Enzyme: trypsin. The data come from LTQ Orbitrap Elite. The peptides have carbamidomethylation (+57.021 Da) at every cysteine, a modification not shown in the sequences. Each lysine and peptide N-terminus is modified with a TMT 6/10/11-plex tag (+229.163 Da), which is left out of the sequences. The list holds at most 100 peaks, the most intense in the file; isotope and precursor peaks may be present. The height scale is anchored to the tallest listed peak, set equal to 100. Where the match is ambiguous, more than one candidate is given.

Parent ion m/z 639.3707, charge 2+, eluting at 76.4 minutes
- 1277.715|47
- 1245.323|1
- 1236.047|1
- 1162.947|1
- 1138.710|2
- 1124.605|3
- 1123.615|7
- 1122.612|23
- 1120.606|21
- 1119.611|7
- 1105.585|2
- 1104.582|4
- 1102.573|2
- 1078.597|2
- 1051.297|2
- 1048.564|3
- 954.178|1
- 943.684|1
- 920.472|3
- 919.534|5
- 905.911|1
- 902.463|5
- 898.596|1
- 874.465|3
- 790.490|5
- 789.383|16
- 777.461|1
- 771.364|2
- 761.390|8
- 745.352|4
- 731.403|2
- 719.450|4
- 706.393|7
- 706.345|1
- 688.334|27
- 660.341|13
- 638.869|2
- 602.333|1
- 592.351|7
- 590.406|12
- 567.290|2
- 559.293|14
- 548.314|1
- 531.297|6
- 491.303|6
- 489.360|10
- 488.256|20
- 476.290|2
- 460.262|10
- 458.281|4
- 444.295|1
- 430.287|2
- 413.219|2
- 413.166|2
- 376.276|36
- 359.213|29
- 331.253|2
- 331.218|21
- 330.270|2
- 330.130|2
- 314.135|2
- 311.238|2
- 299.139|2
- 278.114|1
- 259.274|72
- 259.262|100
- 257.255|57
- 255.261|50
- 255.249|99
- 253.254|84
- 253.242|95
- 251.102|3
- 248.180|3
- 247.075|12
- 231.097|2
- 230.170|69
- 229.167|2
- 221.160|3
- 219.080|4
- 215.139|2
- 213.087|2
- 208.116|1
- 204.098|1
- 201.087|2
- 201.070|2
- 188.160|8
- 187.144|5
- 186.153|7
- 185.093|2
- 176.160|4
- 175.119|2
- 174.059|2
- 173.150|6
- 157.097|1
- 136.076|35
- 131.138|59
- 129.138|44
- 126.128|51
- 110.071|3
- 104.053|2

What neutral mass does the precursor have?
Take the m/z, subtract 1.00728, multiply what remains by 2, and you get 1276.727 Da.

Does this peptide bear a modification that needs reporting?
No, none.

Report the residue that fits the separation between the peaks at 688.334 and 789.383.
The observed gap, 101.049, agrees with the residue mass of threonine (T), 101.048.

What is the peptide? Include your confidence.
EEAETLK
Assignment confidence: high

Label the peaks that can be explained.
reporter: 126.128
reporter: 129.138
reporter: 131.138
tag ion: 230.170
a1: 331.218
b1: 359.213
y1: 376.276
b2: 488.256
y2: 489.360
a3: 531.297
b3: 559.293
y3: 590.406
a4: 660.341
b4: 688.334
y4: 719.450
a5: 761.390
b5: 789.383
y5: 790.490
b6: 902.463
y6: 919.534

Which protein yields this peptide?
Large ribosomal subunit protein bL12m (MGAL_10B083196, A0A8B6DAJ6), residues 166 to 172.

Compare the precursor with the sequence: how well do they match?
With a calculated m/z of 639.3713, the error comes to -0.9 ppm.

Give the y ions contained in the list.
y1, y2, y3, y4, y5 and y6.